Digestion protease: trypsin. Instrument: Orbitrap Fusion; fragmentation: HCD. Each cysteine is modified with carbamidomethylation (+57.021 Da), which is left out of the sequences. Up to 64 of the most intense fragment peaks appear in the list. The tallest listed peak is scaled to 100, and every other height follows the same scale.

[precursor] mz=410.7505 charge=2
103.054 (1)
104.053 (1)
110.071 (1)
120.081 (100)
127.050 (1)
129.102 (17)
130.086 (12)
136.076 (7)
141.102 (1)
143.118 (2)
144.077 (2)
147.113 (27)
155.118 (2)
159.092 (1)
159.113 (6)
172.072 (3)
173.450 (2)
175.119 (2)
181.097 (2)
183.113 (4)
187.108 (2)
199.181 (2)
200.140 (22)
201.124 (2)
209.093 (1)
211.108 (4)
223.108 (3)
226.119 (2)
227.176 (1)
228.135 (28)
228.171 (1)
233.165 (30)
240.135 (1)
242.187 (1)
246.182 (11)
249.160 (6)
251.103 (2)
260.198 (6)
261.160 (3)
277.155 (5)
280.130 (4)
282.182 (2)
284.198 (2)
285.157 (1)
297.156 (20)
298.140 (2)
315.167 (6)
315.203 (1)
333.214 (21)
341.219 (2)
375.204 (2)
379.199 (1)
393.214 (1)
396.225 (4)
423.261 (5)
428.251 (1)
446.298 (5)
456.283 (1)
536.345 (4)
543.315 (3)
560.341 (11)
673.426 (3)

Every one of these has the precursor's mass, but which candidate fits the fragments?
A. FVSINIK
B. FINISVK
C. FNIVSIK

Select B (FINISVK). Ion matches (b and y): 3 for A, 8 for B and 5 for C.

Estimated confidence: almost certain, 99%
Identified fragments: F immonium at 120.081 | y1-H2O+ at 129.102 | y1-NH3+ at 130.086 | y1+ at 147.113 | int SV-CO at 159.113 | int IS-H2O at 183.113 | int SV at 187.108 | int IN-CO at 200.140 | int IS at 201.124 | int IN at 228.135 | y2-H2O+ at 228.171 | a2+ at 233.165 | y2+ at 246.182 | b2+ at 261.160 | int NIS-H2O at 297.156 | int NIS at 315.167 | y3-H2O+ at 315.203 | y3+ at 333.214 | int INI at 341.219 | b3+ at 375.204 | int INIS at 428.251 | y4+ at 446.298 | y5-NH3+ at 543.315 | y5+ at 560.341 | y6+ at 673.426